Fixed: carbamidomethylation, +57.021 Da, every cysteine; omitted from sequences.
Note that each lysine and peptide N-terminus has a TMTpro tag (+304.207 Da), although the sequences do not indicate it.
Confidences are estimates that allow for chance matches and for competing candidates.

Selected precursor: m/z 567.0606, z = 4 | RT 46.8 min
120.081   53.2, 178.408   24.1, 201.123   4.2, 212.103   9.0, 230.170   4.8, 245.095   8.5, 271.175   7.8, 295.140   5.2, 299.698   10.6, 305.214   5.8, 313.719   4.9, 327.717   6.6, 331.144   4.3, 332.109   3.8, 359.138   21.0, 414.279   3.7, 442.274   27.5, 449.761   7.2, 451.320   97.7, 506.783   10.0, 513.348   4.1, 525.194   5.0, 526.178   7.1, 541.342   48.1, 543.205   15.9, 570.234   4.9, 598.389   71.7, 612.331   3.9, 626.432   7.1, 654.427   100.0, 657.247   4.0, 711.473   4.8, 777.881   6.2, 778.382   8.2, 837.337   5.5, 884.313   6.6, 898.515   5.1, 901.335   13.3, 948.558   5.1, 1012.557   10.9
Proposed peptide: HVIPM(ox)NPNTDDLFK, probability 0.99
PTMs: oxidation on M5 | Error: +0.6 ppm | Organism: Homo sapiens | Measured neutral mass: 2264.213 Da | Residues whose order the peaks leave open: P4-M5, P7-N8, T9-D11
Interpreted peaks:
120.081   53.2 (immonium F), 178.408   24.1 (n/a), 201.123   4.2 (n/a), 212.103   9.0 (internal NP), 230.170   4.8 (n/a), 245.095   8.5 (internal PM(ox)), 271.175   7.8 (b2^2), 295.140   5.2 (n/a), 299.698   10.6 (y2^2), 305.214   5.8 (whole tag), 313.719   4.9 (n/a), 327.717   6.6 (b3^2), 331.144   4.3 (n/a), 332.109   3.8 (internal TDD), 359.138   21.0 (internal PM(ox)N), 414.279   3.7 (a1), 442.274   27.5 (b1), 449.761   7.2 (b5^2), 451.320   97.7 (y1), 506.783   10.0 (b6^2), 513.348   4.1 (a2), 525.194   5.0 (n/a), 526.178   7.1 (n/a), 541.342   48.1 (b2), 543.205   15.9 (internal PNTDD), 570.234   4.9 (internal PM(ox)NPN), 598.389   71.7 (y2), 612.331   3.9 (b8^2), 626.432   7.1 (a3), 654.427   100.0 (b3), 657.247   4.0 (n/a), 711.473   4.8 (y3), 777.881   6.2 (b11^2), 778.382   8.2 (b11^2+i), 837.337   5.5 (n/a), 884.313   6.6 (n/a), 898.515   5.1 (b5), 901.335   13.3 (n/a), 948.558   5.1 (b6-CH4SO), 1012.557   10.9 (b6)

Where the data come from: Sample: Homo sapiens. Recorded for this sample: strain: HCT116; material: cell lysate; extract: soluble fraction after 48-58 °C heat gradient; multiplexed treatments: water control, O-acetyl-ADP-ribose, ADP-ribose, nicotinamide, NAD, AMP (1 mM each). Digestion protease: trypsin. Fragmentation: HCD; instrument: Orbitrap Fusion Lumos.